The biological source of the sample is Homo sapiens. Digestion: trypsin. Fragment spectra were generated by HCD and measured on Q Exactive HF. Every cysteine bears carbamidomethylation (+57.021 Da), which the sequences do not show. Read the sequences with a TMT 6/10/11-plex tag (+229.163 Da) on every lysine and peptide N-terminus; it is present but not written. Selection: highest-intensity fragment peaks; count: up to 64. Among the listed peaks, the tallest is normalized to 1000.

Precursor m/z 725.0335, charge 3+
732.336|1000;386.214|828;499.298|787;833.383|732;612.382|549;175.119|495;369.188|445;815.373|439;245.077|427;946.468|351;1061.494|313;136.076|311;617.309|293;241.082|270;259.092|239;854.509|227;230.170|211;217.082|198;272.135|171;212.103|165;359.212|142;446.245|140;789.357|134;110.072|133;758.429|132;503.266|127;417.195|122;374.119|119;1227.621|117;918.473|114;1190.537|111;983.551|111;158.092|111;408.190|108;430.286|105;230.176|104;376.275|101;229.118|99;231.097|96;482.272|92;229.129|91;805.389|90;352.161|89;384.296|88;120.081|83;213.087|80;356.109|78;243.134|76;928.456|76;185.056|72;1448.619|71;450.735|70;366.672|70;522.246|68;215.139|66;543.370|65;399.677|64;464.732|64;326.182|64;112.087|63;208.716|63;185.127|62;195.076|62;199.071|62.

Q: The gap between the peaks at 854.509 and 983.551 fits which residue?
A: The spacing comes out at 129.042. That corresponds to glutamate (E), residue mass 129.043.

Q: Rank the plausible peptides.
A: ESGNDTIDEEELILPNR (high)

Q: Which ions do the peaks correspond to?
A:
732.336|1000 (b5);386.214|828 (y3);499.298|787 (y4);833.383|732 (b6);612.382|549 (y5);175.119|495 (y1);369.188|445 (y3-NH3);815.373|439 (b6-H2O);245.077|427 (internal-DE);946.468|351 (b7);1061.494|313 (b8);136.076|311 (unknown);617.309|293 (b4);241.082|270 (internal-EE-H2O);259.092|239 (internal-EE);854.509|227 (y7);230.170|211 (cleaved tag);217.082|198 (internal-DT);272.135|171 (y2-NH3);212.103|165 (internal-PN);359.212|142 (b1);446.245|140 (b2);789.357|134 (unknown);110.072|133 (unknown);758.429|132 (unknown);503.266|127 (b3);417.195|122 (unknown);374.119|119 (internal-DEE);1227.621|117 (y10);918.473|114 (a7);1190.537|111 (b9);983.551|111 (y8);158.092|111 (y1-NH3);408.190|108 (unknown);430.286|105 (unknown);230.176|104 (unknown);376.275|101 (unknown);229.118|99 (internal-ID);231.097|96 (internal-EE-CO);482.272|92 (y4-NH3);229.129|91 (unknown);805.389|90 (a6);352.161|89 (unknown);384.296|88 (unknown);120.081|83 (unknown);213.087|80 (unknown);356.109|78 (internal-DEE-H2O);243.134|76 (internal-EL);928.456|76 (b7-H2O);185.056|72 (unknown);1448.619|71 (b11);450.735|70 (unknown);366.672|70 (unknown);522.246|68 (unknown);215.139|66 (internal-TI);543.370|65 (unknown);399.677|64 (unknown);464.732|64 (unknown);326.182|64 (unknown);112.087|63 (imm R-NH3);208.716|63 (unknown);185.127|62 (unknown);195.076|62 (unknown);199.071|62 (internal-DT-H2O).

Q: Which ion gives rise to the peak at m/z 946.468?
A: Identity of m/z 946.468: b7 - the first 7 residues (ESGNDTI), charge 1+.